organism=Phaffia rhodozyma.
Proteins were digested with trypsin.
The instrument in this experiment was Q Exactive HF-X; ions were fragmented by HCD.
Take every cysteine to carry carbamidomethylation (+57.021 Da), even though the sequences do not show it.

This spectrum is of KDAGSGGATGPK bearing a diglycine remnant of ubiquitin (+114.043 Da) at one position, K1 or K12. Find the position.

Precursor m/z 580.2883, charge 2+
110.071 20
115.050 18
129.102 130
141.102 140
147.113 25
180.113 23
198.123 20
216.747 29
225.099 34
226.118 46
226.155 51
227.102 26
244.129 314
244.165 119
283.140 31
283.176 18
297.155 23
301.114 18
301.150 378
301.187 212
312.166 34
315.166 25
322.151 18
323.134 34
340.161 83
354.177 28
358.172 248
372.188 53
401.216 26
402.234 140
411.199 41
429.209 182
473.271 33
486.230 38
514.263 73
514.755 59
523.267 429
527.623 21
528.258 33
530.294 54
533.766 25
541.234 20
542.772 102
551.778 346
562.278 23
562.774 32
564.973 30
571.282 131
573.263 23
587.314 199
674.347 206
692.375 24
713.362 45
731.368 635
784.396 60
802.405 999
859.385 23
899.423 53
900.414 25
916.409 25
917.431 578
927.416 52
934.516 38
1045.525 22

Site assignment: K1 (K(+114.04)DAGSGGATGPK). y9 at 731.368, y10 at 802.405 and y11 at 917.431 will fit K1 but will not fit K12.

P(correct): 99%
Labelled peaks: 147.113 = y1 | 244.165 = y2 | 301.187 = y3 | 402.234 = y4 | 473.271 = y5 | 530.294 = y6 | 587.314 = y7 | 674.347 = y8 | 731.368 = y9 | 802.405 = y10 | 917.431 = y11 | 358.172 = b2 | 429.209 = b3 | 486.230 = b4 | 573.263 = b5 | 859.385 = b9 | 916.409 = b10 | 129.102 = y1-H2O | 226.155 = y2-H2O | 283.176 = y3-H2O | 713.362 = y9-H2O | 784.396 = y10-H2O | 899.423 = y11-H2O | 340.161 = b2-H2O | 411.199 = b3-H2O | 401.216 = a3 | 571.282 = precursor-H2O²⁺ | 115.050 = internal GG